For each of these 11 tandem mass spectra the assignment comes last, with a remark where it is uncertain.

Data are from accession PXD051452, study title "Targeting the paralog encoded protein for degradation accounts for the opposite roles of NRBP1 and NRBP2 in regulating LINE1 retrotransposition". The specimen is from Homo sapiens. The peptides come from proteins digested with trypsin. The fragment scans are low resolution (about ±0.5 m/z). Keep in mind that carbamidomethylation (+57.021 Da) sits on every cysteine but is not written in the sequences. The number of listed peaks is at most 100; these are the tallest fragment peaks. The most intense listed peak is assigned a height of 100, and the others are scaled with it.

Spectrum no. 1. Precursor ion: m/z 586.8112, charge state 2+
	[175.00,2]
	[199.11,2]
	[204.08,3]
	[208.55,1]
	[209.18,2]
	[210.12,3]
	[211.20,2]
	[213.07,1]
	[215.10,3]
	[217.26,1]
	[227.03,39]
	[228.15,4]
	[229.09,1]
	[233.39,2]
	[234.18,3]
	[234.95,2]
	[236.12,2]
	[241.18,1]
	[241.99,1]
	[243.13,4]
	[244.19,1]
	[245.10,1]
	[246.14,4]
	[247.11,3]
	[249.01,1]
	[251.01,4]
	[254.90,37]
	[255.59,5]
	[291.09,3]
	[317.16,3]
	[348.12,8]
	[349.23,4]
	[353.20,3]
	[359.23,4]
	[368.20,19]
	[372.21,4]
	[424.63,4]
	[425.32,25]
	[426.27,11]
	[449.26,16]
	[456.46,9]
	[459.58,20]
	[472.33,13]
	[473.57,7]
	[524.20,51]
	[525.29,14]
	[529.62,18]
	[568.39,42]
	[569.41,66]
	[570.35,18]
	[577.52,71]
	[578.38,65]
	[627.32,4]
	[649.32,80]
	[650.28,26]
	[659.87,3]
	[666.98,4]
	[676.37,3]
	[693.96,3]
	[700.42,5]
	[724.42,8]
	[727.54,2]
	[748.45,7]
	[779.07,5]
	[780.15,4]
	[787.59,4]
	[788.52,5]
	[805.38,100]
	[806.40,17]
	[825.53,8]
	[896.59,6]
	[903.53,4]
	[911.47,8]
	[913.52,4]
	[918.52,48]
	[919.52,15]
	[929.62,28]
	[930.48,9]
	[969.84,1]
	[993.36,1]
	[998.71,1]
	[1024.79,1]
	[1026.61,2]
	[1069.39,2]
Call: [Delta:H(2)C(2)]-DIIGVAETGSGK
Estimated confidence: more likely than not, 80%
Alternative assignments: -
Peak assignments: 204.08 y2; 291.09 y3; 348.12 y4; 449.26 y5; 649.32 y7; 748.45 y8; 805.38 y9; 918.52 y10; 368.20 b3; 425.32 b4; 524.20 b5; 724.42 b7; 825.53 b8; 1026.61 b11; 227.03 a2; 577.52 precursor-H2O^2; 525.29 b5 13C; 650.28 y7 13C; 806.40 y9 13C; 919.52 y10 13C

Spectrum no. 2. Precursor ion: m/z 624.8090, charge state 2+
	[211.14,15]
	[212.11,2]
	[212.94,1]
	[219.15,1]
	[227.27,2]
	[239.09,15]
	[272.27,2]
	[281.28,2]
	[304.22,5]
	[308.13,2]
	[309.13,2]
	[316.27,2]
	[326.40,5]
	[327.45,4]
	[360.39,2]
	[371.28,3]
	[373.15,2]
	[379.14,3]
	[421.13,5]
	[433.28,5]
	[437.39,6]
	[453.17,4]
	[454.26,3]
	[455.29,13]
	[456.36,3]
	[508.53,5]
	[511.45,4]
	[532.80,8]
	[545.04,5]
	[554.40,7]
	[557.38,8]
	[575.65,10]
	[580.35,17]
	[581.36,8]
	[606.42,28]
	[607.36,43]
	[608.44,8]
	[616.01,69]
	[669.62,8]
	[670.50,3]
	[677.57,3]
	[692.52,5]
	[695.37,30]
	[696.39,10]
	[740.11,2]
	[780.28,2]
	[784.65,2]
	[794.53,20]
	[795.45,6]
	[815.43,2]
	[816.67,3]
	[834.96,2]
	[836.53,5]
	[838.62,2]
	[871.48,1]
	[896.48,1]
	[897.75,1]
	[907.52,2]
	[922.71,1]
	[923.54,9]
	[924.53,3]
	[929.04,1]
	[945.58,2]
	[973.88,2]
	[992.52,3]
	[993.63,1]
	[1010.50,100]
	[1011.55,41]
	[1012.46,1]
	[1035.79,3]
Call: [Delta:H(2)C(2)]-VLSEVDFEER
Estimated confidence: more likely than not, 80%
Alternative assignments: -
Peak assignments: 304.22 y2; 433.28 y3; 580.35 y4; 695.37 y5; 794.53 y6; 923.54 y7; 1010.50 y8; 239.09 b2; 326.40 b3; 455.29 b4; 554.40 b5; 669.62 b6; 945.58 b8; 992.52 y8-H2O; 437.39 b4-H2O; 211.14 a2; 616.01 precursor-H2O^2; 456.36 b4 13C; 581.36 y4 13C; 670.50 b6 13C; 696.39 y5 13C; 795.45 y6 13C; 924.53 y7 13C; 993.63 y8-H2O 13C; 1011.55 y8 13C

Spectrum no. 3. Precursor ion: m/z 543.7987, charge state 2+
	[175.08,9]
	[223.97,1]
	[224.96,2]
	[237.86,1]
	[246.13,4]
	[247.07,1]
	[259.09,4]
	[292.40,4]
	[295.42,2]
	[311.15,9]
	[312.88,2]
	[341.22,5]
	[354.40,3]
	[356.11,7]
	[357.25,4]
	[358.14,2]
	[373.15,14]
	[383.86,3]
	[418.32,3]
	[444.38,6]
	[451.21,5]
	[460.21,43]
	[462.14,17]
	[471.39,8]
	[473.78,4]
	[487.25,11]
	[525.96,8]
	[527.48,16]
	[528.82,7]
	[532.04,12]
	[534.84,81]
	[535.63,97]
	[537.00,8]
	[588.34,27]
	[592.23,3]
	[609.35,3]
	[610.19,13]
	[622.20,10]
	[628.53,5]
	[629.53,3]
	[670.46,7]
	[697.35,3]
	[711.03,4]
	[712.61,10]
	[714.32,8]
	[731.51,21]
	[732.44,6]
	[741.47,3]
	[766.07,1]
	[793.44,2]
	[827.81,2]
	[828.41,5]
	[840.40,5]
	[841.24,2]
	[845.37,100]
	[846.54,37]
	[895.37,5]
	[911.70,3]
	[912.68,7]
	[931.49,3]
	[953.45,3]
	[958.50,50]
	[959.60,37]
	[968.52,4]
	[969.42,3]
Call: KLNE[Methyl]QSPTR
Estimated confidence: highly likely, 90%
Alternative assignments: -
Backbone bonds with an ion: 7 of 8
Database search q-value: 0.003
Protein match: Vesicle-trafficking protein SEC22b (SEC22B, O75396)
Peak assignments: 175.08 y1; 373.15 y3; 460.21 y4; 588.34 y5; 731.51 y6; 845.37 y7; 958.50 y8; 714.32 b6; 259.09 y2-NH3; 828.41 y7-NH3; 609.35 b5-H2O; 610.19 b5-NH3; 697.35 b6-NH3; 793.44 b7-H2O; 895.37 b8-NH3; 534.84 precursor-H2O^2; 535.63 precursor-NH3^2; 732.44 y6 13C; 846.54 y7 13C; 959.60 y8 13C

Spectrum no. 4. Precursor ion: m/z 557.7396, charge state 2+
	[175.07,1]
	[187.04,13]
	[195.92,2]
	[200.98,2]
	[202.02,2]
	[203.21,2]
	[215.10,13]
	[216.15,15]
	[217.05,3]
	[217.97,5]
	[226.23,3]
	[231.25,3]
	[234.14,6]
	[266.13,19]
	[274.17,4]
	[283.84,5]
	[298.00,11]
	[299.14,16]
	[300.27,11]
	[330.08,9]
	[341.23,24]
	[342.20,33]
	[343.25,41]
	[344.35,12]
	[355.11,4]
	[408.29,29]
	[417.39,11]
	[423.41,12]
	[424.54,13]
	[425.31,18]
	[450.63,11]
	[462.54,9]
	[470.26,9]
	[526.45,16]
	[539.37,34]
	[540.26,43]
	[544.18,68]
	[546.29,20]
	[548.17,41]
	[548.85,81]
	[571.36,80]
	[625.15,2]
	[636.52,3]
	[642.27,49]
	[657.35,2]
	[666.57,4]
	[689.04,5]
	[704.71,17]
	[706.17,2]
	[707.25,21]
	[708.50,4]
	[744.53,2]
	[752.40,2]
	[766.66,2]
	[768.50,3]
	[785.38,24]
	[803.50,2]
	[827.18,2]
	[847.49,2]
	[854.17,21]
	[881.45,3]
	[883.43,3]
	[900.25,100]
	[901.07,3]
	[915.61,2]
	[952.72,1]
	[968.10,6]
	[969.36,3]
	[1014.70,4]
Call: DVDE[Methyl]AYM[Oxidation]NK
Estimated confidence: highly likely, 90%
Alternative assignments: -
Backbone bonds with an ion: 6 of 8
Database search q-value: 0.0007
Protein match: Keratin, type II cytoskeletal 8 (KRT8, P05787)
Peak assignments: 408.29 y3; 571.36 y4; 642.27 y5; 785.38 y6; 900.25 y7; 450.63 y7^2; 215.10 b2; 330.08 b3; 544.18 b5; 707.25 b6; 854.17 b7; 625.15 y5-NH3; 883.43 y7-NH3; 187.04 a2; 548.85 precursor-H2O^2; 901.07 y7 13C

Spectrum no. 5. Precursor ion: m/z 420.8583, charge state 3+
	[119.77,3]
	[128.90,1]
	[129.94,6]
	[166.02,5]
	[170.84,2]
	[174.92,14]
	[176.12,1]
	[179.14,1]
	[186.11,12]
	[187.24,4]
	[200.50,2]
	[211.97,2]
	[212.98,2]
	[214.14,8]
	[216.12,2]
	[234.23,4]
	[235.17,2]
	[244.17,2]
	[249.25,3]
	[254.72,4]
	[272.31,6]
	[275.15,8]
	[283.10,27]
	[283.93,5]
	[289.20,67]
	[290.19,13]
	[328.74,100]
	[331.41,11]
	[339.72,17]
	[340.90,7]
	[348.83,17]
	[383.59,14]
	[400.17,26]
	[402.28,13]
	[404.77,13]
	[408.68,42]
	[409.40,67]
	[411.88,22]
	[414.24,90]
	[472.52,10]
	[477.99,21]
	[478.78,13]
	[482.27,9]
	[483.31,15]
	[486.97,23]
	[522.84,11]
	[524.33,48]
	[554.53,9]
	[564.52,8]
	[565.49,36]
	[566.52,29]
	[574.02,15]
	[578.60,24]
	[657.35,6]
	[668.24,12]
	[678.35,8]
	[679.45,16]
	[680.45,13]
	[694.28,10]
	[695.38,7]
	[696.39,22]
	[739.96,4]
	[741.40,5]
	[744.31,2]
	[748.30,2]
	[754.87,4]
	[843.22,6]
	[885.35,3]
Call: NVHSE[Methyl]DFENR
Estimated confidence: more likely than not, 80%
Alternative assignments: NVHSED[Methyl]FENR - less likely, 5%
Protein match: Activity-dependent neuroprotector homeobox protein (ADNP, Q9H2P0)
Peak assignments (first sequence): 289.20 y2; 565.49 y4; 524.33 y8^2; 574.02 y9^2; 214.14 b2; 696.39 b6; 348.83 b6^2; 486.97 b8^2; 272.31 y2-NH3; 400.17 y3-H2O; 678.35 b6-H2O; 339.72 b6-H2O^2; 477.99 b8-H2O^2; 186.11 a2

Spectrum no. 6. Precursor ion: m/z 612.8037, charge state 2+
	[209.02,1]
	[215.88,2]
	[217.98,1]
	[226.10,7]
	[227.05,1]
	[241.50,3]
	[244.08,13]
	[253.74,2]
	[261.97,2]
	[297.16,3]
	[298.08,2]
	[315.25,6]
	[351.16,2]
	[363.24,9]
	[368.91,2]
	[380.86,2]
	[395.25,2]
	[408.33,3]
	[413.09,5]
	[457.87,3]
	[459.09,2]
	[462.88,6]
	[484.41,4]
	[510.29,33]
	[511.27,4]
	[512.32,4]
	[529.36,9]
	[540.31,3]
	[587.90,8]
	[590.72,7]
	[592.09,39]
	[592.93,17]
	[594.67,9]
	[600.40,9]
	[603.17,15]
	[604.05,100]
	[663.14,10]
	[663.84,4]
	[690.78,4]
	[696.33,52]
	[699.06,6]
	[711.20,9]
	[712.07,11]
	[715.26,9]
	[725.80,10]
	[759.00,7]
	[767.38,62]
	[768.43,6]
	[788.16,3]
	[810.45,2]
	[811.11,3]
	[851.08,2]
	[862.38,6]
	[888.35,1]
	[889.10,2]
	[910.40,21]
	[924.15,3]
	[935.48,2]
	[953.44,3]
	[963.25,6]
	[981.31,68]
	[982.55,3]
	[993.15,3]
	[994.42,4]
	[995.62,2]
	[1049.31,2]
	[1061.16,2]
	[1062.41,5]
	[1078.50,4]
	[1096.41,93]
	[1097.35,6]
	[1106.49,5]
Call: KDAE[Methyl]AWFTSR
Estimated confidence: highly likely, 90%
Alternative assignments: -
Backbone bonds with an ion: 7 of 9
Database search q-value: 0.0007
Protein match: Keratin, type I cytoskeletal 19 (KRT19, P08727)
Peak assignments: 363.24 y3; 510.29 y4; 696.33 y5; 767.38 y6; 910.40 y7; 981.31 y8; 1096.41 y9; 244.08 b2; 315.25 b3; 529.36 b5; 715.26 b6; 862.38 b7; 1078.50 y9-H2O; 226.10 b2-H2O; 297.16 b3-H2O; 935.48 a8; 604.05 precursor-H2O^2; 768.43 y6 13C; 1097.35 y9 13C

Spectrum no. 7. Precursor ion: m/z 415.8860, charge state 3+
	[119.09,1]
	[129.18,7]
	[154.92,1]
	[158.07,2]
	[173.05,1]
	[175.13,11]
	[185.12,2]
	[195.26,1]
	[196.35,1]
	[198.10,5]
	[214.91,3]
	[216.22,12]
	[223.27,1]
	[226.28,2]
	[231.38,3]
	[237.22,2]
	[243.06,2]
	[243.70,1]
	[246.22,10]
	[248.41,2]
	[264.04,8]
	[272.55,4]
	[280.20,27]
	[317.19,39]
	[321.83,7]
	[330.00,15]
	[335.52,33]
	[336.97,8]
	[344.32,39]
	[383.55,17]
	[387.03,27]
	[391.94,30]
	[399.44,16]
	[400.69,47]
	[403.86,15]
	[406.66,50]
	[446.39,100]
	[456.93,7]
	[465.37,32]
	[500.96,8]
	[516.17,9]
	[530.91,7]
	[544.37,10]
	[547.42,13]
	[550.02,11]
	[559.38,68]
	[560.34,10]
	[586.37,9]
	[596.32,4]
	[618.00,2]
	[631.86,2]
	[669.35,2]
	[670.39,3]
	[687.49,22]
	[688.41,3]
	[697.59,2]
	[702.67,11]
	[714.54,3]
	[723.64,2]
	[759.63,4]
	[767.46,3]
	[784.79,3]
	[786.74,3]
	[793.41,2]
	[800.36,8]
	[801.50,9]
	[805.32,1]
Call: SKEQAE[Methyl]LEAAR
Estimated confidence: highly likely, 90%
Alternative assignments: -
Backbone bonds with an ion: 8 of 10
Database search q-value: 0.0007
Protein match: Plectin (PLEC, Q15149)
Peak assignments: 175.13 y1; 246.22 y2; 317.19 y3; 446.39 y4; 559.38 y5; 280.20 y5^2; 702.67 y6; 516.17 y9^2; 216.22 b2; 237.22 b4^2; 544.37 b5; 687.49 b6; 344.32 b6^2; 800.36 b7; 400.69 b7^2; 465.37 b8^2; 500.96 b9^2; 669.35 b6-H2O; 670.39 b6-NH3; 335.52 b6-H2O^2; 391.94 b7-H2O^2; 387.03 y10^3 or y7^2; 560.34 y5 13C; 688.41 b6 13C

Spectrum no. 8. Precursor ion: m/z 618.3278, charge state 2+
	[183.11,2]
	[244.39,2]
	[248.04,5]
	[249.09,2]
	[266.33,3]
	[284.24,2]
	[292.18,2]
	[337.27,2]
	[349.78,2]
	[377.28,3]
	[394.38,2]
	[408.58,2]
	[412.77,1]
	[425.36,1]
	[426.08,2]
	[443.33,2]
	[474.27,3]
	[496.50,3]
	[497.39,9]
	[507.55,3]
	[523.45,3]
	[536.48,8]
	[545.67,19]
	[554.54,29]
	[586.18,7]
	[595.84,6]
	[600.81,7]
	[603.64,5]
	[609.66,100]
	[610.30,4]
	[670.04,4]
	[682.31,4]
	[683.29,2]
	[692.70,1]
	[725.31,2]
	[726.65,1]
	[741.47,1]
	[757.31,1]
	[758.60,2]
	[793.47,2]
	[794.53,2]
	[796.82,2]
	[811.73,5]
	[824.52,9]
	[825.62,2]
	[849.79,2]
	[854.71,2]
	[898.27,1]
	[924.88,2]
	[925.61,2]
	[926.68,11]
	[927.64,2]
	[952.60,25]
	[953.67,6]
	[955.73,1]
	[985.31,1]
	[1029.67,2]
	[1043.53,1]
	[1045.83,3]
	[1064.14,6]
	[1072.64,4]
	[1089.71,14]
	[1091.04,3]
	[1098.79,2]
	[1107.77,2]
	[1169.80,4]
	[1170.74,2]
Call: [Delta:H(2)C(2)]-RLEEQAAQHK
Estimated confidence: highly likely, 85%
Alternative assignments: -
Backbone bonds with an ion: 3 of 9
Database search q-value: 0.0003
Protein match: Plectin (PLEC, Q15149)
Peak assignments: 824.52 b7; 952.60 b8; 1089.71 b9; 545.67 b9^2; 266.33 y2-H2O; 394.38 y3-H2O; 793.47 y7-H2O; 1072.64 b9-NH3; 554.54 b4 or y5; 609.66 precursor-H2O^2; 825.62 b7 13C; 953.67 b8 13C

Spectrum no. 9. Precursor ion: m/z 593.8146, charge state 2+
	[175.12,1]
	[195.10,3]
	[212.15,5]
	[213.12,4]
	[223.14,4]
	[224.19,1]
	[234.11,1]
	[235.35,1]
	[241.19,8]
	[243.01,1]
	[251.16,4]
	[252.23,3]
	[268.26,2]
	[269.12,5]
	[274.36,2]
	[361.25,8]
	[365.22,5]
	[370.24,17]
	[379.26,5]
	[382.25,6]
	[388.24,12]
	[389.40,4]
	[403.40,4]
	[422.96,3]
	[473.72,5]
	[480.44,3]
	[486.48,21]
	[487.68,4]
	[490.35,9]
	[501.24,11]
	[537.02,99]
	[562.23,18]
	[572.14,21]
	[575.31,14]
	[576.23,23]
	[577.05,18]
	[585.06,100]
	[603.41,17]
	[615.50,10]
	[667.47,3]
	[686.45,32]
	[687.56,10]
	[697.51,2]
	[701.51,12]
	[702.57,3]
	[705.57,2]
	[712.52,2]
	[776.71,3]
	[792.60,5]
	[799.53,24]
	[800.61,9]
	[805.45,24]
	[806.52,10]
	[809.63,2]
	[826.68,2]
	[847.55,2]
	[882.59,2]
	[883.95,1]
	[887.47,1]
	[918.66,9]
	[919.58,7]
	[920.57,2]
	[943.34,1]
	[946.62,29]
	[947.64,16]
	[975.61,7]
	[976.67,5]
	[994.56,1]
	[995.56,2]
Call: NPGLW[Oxidation]LESVR
Estimated confidence: highly likely, 90%
Alternative assignments: -
Backbone bonds with an ion: 9 of 9
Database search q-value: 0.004
Protein match: Pre-mRNA-processing factor 6 (PRPF6, O94906)
Peak assignments: 175.12 y1; 274.36 y2; 361.25 y3; 490.35 y4; 603.41 y5; 805.45 y6; 403.40 y6^2; 918.66 y7; 975.61 y8; 537.02 y9^2; 212.15 b2; 269.12 b3; 382.25 b4; 697.51 b6; 195.10 b2-NH3; 251.16 b3-H2O; 365.22 b4-NH3; 994.56 b9-H2O; 995.56 b9-NH3; 241.19 a3; 585.06 precursor-H2O^2; 806.52 y6 13C; 919.58 y7 13C; 976.67 y8 13C

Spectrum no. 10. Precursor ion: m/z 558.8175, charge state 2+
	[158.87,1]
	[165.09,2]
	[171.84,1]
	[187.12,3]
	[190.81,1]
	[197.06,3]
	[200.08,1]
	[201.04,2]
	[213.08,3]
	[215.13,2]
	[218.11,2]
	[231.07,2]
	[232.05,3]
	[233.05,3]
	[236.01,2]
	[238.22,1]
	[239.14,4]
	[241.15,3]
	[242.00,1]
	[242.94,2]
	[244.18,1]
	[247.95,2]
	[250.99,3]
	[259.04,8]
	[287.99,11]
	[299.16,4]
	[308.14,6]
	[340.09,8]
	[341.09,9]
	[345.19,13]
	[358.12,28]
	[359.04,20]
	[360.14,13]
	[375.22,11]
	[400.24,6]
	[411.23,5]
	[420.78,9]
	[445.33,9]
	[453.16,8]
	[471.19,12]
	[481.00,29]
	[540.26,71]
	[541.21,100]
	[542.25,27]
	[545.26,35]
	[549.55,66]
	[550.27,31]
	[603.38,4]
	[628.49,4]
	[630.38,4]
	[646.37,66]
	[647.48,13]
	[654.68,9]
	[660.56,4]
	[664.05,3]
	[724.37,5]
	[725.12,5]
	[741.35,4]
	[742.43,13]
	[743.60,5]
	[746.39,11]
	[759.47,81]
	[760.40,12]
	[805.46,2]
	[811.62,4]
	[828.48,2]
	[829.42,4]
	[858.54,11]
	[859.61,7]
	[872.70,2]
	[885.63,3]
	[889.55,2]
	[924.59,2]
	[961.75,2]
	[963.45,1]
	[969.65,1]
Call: [Acetyl]-TDVLTGLSIR
Estimated confidence: about even, 45%
Alternative assignments: -
Peak assignments: 375.22 y3; 545.26 y5; 646.37 y6; 759.47 y7; 858.54 y8; 259.04 b2; 358.12 b3; 471.19 b4; 742.43 b7; 829.42 b8; 628.49 y6-H2O; 420.78 y8-H2O^2; 241.15 b2-H2O; 340.09 b3-H2O; 341.09 b3-NH3; 453.16 b4-H2O; 724.37 b7-H2O; 924.59 b9-H2O; 549.55 precursor-H2O^2; 647.48 y6 13C; 743.60 b7 13C; 760.40 y7 13C; 859.61 y8 13C

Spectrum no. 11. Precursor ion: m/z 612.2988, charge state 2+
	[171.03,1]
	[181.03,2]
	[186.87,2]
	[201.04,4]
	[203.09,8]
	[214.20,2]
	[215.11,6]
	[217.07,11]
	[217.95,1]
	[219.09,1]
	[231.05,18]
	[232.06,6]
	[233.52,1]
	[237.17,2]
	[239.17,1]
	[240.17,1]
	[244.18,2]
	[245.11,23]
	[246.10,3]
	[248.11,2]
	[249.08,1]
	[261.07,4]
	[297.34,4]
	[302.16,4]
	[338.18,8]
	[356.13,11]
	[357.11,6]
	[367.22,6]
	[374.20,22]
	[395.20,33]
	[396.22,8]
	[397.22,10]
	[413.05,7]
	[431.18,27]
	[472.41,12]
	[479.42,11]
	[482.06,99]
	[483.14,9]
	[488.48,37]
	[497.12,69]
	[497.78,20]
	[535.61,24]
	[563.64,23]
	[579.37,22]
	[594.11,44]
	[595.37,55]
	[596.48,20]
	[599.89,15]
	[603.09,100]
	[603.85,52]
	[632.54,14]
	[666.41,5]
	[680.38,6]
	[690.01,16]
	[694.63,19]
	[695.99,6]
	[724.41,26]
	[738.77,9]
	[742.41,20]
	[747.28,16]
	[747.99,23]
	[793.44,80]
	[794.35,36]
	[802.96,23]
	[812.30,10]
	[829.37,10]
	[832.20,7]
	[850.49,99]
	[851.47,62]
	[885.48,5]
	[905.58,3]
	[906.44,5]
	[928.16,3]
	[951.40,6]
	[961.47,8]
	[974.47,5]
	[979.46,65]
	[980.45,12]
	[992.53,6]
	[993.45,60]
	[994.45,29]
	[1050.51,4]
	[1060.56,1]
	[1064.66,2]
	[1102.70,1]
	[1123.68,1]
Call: TEE[Methyl]GPTLSYGR
Estimated confidence: about even, 60%
Alternative assignments: TE[Methyl]EGPTLSYGR - less likely, 30%
Protein match: Matrin-3 (MATR3, P43243)
Peak assignments (first sequence): 395.20 y3; 482.06 y4; 595.37 y5; 793.44 y7; 397.22 y7^2; 850.49 y8; 993.45 y9; 497.12 y9^2; 231.05 b2; 374.20 b3; 431.18 b4; 742.41 b7; 829.37 b8; 992.53 b9; 215.11 y2-NH3; 356.13 b3-H2O; 413.05 b4-H2O; 724.41 b7-H2O; 974.47 b9-H2O; 203.09 a2; 603.09 precursor-H2O^2; 396.22 y3 13C; 483.14 y4 13C; 596.48 y5 13C; 794.35 y7 13C; 851.47 y8 13C; 994.45 y9 13C